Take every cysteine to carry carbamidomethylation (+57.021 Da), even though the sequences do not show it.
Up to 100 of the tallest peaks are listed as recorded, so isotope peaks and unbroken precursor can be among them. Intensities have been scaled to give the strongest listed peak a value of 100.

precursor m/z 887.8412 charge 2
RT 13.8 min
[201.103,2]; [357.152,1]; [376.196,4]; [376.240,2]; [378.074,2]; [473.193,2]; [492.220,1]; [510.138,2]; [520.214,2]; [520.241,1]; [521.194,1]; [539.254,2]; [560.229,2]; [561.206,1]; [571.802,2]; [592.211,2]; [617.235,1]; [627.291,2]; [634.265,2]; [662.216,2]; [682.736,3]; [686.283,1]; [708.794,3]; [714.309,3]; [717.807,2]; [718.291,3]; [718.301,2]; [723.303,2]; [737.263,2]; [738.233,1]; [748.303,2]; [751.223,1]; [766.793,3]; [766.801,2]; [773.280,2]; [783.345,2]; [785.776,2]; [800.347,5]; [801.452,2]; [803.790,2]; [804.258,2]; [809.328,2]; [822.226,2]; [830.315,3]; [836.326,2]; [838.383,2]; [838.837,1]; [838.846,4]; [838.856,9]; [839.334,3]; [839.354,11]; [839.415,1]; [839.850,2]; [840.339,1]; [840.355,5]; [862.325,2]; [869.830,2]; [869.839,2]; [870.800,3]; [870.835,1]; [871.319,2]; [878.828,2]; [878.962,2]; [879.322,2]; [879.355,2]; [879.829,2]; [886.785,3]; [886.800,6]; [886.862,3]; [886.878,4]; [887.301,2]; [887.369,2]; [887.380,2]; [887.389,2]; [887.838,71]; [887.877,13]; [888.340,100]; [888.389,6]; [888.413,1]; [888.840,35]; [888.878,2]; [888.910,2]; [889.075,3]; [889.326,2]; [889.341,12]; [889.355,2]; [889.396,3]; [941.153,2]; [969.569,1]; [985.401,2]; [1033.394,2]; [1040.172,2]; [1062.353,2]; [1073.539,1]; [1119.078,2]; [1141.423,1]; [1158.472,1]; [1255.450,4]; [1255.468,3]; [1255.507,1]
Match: NQGGYGGSSS(+79.97)SSSYGSGR
Conf.: 35%
Alternative assignments: NQGGYGGSSSSSSY(+79.97)GSGR (prob. 25%); NQGGYGGSS(+79.97)SSSSYGSGR (prob. 10%); NQGGYGGSSSS(+79.97)SSYGSGR (prob. 10%); none of these (prob. 20%)
Positional isomers that this scan does not fully resolve.
Measured neutral mass: 1773.668 Da
Fragment ions (best match):
376.196,y4
539.254,y5
800.347,y8
1141.423,y11
1255.450,y13
766.793,y16++
357.152,b4
520.214,b5
634.265,b7
1062.353,b11
717.807,y16-H3PO4++
617.235,b7-NH3
492.220,a5
838.846,parent-H3PO4++
878.828,parent-H2O++
879.322,parent-NH3++
887.838,parent++
879.829,parent-NH3++ isotope
888.340,parent++ isotope
888.840,parent++ 2nd isotope

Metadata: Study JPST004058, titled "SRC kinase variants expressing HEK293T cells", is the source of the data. Sample source (organism): Homo sapiens. Recorded for this sample: strain: HEK293T; material: cell lysate; extract: TiO2 phosphopeptide enrichment. The proteins were cleaved with trypsin.